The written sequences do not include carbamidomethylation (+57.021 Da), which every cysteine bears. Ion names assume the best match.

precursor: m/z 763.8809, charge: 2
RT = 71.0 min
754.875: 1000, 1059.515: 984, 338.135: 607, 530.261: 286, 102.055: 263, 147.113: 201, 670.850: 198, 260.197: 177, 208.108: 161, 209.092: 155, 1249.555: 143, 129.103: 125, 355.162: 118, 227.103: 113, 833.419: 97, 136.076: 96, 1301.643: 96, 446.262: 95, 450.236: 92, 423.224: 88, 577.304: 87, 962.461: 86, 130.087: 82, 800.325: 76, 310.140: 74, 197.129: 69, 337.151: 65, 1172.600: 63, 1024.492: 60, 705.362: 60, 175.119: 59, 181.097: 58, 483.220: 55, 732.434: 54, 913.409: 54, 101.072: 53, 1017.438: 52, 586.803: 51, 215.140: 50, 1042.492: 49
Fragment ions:
| m/z | ion |
|---|---|
| 101.072 | a1 |
| 102.055 | imm E |
| 129.103 | y1-H2O |
| 130.087 | y1-NH3 |
| 147.113 | y1 |
| 208.108 | b2-H2O |
| 209.092 | b2-NH3 |
| 227.103 | int. PE |
| 260.197 | y2 |
| 337.151 | b3-H2O |
| 338.135 | b3-NH3 |
| 355.162 | b3 |
| 446.262 | y4 |
| 450.236 | b4-H2O |
| 483.220 | int. PEQQ |
| 530.261 | y9++ |
| 577.304 | y5 |
| 586.803 | y10++ |
| 705.362 | y6 |
| 754.875 | precursor-H2O++ |
| 833.419 | y7 |
| 962.461 | y8 |
| 1042.492 | y9-NH3 |
| 1059.515 | y9 |
| 1172.600 | y10 |
| 1249.555 | b11-H2O |
| 1301.643 | y11 |
Hits:
1) QPELPEQQMGQ(deam)LK (99%)
Elemental formula: C65H107N17O23S
Calculated monoisotopic mass: 1525.7446 Da
Precursor mass error: +1.7 ppm
Observed mass: 1525.747 Da

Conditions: Derived from Homo sapiens. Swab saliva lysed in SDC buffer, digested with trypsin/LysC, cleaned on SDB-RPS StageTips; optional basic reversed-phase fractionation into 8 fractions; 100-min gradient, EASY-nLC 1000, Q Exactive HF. Experimental condition: material: saliva; clinical group: healthy; fraction: 8. Cleaved with trypsin. Frag. method: HCD.